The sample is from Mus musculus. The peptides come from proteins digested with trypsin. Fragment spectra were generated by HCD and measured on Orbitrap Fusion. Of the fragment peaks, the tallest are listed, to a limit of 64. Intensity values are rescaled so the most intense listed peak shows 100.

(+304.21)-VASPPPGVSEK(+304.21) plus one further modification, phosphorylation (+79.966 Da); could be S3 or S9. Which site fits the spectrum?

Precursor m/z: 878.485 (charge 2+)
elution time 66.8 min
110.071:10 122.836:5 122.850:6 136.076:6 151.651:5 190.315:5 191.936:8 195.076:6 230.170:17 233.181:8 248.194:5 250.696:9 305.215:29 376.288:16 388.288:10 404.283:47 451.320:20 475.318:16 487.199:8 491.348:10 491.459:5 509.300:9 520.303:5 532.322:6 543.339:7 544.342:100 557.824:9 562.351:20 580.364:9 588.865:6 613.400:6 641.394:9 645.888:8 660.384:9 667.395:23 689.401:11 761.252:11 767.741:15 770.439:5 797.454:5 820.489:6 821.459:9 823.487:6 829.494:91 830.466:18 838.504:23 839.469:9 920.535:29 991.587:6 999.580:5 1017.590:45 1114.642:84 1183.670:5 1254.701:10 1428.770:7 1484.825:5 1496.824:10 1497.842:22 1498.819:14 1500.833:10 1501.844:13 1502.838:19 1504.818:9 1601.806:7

On the basis of y6 at 920.535, y7 at 1017.590 and y8 at 1114.642, the site that fits is S3, not S9. The modification is on S3: (+304.21)-VAS(+79.97)PPPGVSEK(+304.21).

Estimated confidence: 99%
Peak identities: b3-H3PO4 (544.342) | precursor-H3PO4++ (829.494) | y8 (1114.642) | b1 (404.283) | y7 (1017.590) | whole tag (305.215) | y6 (920.535) | y3 (667.395) | y2-H2O (562.351) | y1 (451.320) | b2 (475.318) | a1 (376.288) | y10-H3PO4 (1254.701) | y2 (580.364) | y8++ (557.824) | b4-H3PO4 (641.394) | y7++ (509.300) | y5 (823.487) | b8-H3PO4 (991.587) | y9-H3PO4 (1183.670) | y7-H2O (999.580)